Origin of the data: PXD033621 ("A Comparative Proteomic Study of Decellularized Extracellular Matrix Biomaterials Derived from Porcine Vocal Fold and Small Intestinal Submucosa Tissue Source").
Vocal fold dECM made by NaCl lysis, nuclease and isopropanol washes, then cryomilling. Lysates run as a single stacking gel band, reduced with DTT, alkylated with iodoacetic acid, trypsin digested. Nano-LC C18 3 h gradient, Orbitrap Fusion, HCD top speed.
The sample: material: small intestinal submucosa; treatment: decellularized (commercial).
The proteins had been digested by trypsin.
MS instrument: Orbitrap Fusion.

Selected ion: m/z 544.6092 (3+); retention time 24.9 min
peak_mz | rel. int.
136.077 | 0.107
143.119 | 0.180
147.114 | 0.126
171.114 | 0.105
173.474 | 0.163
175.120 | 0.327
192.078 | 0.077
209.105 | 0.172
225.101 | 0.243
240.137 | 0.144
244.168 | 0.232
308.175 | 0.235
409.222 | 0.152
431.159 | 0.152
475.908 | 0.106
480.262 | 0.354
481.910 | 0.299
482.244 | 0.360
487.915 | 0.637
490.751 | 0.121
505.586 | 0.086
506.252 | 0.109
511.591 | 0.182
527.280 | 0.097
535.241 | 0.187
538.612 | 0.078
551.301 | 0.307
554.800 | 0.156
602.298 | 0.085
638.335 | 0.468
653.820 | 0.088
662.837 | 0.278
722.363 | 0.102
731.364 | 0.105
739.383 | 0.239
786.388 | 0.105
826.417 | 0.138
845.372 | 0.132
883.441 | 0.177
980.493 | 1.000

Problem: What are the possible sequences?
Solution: VAHSEKPGSTSAASFR [confident]

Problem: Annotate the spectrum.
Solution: a2 at 143.119, b2 at 171.114, y1 at 175.120, int. AH at 209.105, int. HS at 225.101, b3 at 308.175, y3 at 409.222, y4 at 480.262, int. HSEK at 482.244, y14+++ at 487.915, y10++ at 490.751, y15+++ at 511.591, p-H2O+++ at 538.612, y5 at 551.301, y11++ at 554.800, y6 at 638.335, y13++ at 662.837, y14-H2O++ at 722.363, y14++ at 731.364, y7 at 739.383, y8 at 826.417, y9 at 883.441, y10 at 980.493